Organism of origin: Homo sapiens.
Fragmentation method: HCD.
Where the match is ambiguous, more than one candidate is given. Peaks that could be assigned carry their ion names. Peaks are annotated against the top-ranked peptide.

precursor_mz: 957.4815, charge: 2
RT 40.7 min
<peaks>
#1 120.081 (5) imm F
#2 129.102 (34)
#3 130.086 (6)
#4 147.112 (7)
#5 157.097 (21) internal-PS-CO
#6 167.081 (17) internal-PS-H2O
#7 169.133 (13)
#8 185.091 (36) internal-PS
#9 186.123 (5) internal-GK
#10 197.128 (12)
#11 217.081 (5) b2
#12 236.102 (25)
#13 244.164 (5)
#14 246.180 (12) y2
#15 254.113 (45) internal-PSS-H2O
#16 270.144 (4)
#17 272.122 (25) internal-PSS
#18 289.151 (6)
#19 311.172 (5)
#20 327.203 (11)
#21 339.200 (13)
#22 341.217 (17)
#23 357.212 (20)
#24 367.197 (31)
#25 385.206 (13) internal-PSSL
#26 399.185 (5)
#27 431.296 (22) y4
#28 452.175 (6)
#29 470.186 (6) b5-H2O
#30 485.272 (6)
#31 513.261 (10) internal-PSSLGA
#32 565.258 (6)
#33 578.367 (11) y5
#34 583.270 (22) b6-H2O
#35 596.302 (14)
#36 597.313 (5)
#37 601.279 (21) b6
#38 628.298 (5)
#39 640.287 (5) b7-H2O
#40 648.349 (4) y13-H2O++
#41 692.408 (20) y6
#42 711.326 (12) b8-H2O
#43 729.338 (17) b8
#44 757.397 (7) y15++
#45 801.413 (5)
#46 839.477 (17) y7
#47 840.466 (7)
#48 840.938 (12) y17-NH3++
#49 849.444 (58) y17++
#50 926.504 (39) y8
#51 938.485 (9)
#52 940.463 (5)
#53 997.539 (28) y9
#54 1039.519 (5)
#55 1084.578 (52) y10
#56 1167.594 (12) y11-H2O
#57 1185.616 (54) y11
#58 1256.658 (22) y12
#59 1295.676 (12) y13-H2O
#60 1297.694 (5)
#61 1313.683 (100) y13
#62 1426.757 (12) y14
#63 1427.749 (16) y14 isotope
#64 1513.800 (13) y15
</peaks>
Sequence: TDPSSLGATSASFNFGKKV
Certainty: 0.99
Mods: none | Chemical formula: C84H132N22O29 | Calculated mass: 1912.9531 Da | Mass error: -2.4 ppm | Matched intensity: 73% | Cleavages seen: 14 of 18 | Taxon: Homo sapiens